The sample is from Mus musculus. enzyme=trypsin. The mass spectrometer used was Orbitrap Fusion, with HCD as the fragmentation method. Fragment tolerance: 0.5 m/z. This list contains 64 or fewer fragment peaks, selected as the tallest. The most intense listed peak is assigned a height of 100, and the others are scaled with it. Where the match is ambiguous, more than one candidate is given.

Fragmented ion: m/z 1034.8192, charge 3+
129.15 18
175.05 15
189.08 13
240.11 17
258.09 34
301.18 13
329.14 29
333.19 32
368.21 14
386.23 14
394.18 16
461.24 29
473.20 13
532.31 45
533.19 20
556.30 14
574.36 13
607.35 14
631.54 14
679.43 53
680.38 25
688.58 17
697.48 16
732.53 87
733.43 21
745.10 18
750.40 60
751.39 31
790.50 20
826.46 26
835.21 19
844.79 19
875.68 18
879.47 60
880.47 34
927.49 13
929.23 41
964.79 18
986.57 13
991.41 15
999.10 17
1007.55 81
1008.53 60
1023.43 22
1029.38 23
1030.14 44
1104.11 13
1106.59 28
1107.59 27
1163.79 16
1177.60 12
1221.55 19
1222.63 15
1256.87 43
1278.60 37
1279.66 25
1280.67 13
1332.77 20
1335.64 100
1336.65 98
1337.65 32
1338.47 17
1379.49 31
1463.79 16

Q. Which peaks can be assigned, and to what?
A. 175.05 -> y1 | 189.08 -> b2 | 258.09 -> b3-18 | 329.14 -> b4-18 | 333.19 -> y3 | 386.23 -> b5-18 | 461.24 -> y4 | 473.20 -> b6-18 | 532.31 -> y5 | 533.19 -> y5 isotope | 574.36 -> b7-18 | 679.43 -> y6 | 680.38 -> y6 isotope | 750.40 -> y7 | 751.39 -> y7 isotope | 835.21 -> b18(2+) | 879.47 -> y8 | 880.47 -> y8 isotope | 927.49 -> b10 | 999.10 -> b22(2+) | 1007.55 -> y9 | 1008.53 -> y9 isotope | 1106.59 -> y10 | 1221.55 -> y11 | 1222.63 -> y11 isotope | 1278.60 -> y12 | 1279.66 -> y12 isotope | 1335.64 -> y13 | 1336.65 -> y13 isotope

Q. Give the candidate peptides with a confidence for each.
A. STSAGSTPTHGPQDSLSGVGGDVQEAFAQGTR
Assignment confidence: very strong, 99%